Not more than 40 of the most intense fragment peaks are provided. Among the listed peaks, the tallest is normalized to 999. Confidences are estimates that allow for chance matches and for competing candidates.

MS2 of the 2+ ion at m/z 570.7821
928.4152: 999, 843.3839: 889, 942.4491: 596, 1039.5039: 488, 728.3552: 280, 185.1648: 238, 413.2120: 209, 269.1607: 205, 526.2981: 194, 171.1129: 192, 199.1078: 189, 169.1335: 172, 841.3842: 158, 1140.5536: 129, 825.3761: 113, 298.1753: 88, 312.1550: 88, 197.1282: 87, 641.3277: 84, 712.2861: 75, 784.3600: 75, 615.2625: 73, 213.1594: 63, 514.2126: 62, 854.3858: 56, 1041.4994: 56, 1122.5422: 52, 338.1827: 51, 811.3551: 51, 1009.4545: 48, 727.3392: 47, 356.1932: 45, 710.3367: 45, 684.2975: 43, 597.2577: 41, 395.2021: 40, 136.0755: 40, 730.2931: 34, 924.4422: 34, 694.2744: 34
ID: TPVDSDIGSHL (prob. 0.99)
Modified residues: none | Theoretical neutral mass: 1139.5459 Da | Precursor error: +3.3 ppm | Cleavages seen: 9 of 10 | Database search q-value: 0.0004
Peak assignments:
269.16	y2
356.19	y3
413.21	y4
526.30	y5
641.33	y6
843.38	y8
942.45	y9
1039.50	y10
199.11	b2
298.18	b3
615.26	b6
1009.45	b10
338.18	y3-H2O
395.20	y4-H2O
825.38	y8-H2O
924.44	y9-H2O
597.26	b6-H2O
710.34	b7-H2O
854.39	b9-H2O
171.11	a2
1140.55	prec
169.13	PV-CO internal
197.13	PV internal
312.16	PVD internal
514.21	PVDSD internal

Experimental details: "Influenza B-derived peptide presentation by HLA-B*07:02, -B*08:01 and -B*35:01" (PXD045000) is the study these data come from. The sample comes from Homo sapiens. The sample: strain: C1R.B*35:01; material: B-lymphoblastoid cells; genotype: transfected with HLA-B*35:01; treatment: uninfected; extract: HLA class I peptides immunopurified with W6/32 antibody; fraction: pool 5. No enzymatic digestion preceded the measurement of these peptides. Run on Q Exactive.